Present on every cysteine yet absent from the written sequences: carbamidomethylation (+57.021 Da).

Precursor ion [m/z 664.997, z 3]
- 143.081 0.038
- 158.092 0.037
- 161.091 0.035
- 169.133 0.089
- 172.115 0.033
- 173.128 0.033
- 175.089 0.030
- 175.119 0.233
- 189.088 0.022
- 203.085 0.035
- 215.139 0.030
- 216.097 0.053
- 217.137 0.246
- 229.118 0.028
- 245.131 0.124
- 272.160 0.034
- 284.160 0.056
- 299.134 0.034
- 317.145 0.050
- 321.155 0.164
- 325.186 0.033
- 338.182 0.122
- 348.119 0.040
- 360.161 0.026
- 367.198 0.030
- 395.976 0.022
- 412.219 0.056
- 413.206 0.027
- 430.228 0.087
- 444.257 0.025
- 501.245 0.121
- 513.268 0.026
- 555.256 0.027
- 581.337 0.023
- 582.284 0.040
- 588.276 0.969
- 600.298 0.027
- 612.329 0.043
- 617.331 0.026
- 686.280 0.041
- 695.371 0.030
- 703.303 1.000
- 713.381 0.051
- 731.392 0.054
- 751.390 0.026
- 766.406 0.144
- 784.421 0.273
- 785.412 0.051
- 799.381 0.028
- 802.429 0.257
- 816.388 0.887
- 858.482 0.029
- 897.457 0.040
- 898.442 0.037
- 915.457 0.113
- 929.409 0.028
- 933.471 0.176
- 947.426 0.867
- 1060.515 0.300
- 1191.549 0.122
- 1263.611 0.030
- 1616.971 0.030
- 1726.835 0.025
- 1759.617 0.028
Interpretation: TSQLTSLAMLMLDSYYR (prob. 99%)
Theoretical neutral mass: 1991.9696 Da | Backbone bonds with an ion: 13 of 16 | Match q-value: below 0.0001 | Species: Mus musculus
Ions assigned: 703.303 y5, 588.276 y4, 816.388 y6, 947.426 y7, 1060.515 y8, 784.421 b8-H2O, 802.429 b8, 217.137 internal ML-CO, 175.119 y1, 933.471 b9, 321.155 y2-NH3, 245.131 internal ML, 1191.549 y9, 338.182 y2, 501.245 y3, 915.457 b9-H2O, 430.228 b4, 412.219 b4-H2O, 731.392 b7, 216.097 internal SQ, 713.381 b7-H2O, 317.145 b3, 686.280 y5-NH3, 158.092 y1-NH3, 161.091 a2, 203.085 internal AM, 299.134 b3-H2O, 272.160 internal SLA, 175.089 internal AM-CO, 215.139 internal LT, 229.118 internal LD, 929.409 y7-H2O, 600.298 b6-H2O, 413.206 b4-NH3, 513.268 b5-H2O, 360.161 internal MLD, 189.088 b2

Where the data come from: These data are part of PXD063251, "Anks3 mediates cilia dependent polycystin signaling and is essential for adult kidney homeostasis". The material is from Mus musculus. Experimental condition: strain: Pkd1 flox/flox; Pax8rtTA; TetOCre; material: primary kidney cell culture; extract: anti-Anks3 immunoprecipitate, 75 kDa gel band. enzyme=trypsin. The experiment used Q Exactive Plus as its mass spectrometer.